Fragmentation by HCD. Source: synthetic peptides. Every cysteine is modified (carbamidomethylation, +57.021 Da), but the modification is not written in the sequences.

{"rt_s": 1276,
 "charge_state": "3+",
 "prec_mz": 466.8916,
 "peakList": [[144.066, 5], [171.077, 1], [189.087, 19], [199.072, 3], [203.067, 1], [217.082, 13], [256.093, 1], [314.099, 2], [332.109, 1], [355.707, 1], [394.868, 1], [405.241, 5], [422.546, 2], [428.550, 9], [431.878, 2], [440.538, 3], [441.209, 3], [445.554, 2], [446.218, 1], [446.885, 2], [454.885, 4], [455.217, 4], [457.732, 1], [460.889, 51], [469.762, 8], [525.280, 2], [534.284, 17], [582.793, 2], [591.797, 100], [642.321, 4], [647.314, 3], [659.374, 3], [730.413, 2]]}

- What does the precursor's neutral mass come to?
  Using (m/z − 1.00728) × 3, the mass is 1397.653 Da.

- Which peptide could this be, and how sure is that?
  DTDEEVREHLR (prob. 0.99)

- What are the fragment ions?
  355.707,y5(2+)
405.241,y6(2+)
469.762,y7(2+)
534.284,y8(2+)
591.797,y9(2+)
394.868,y9(3+)
642.321,y10(2+)
428.550,y10(3+)
217.082,b2
332.109,b3
525.280,y8-H2O(2+)
582.793,y9-H2O(2+)
199.072,b2-H2O
314.099,b3-H2O
189.087,a2
460.889,parent-H2O(3+)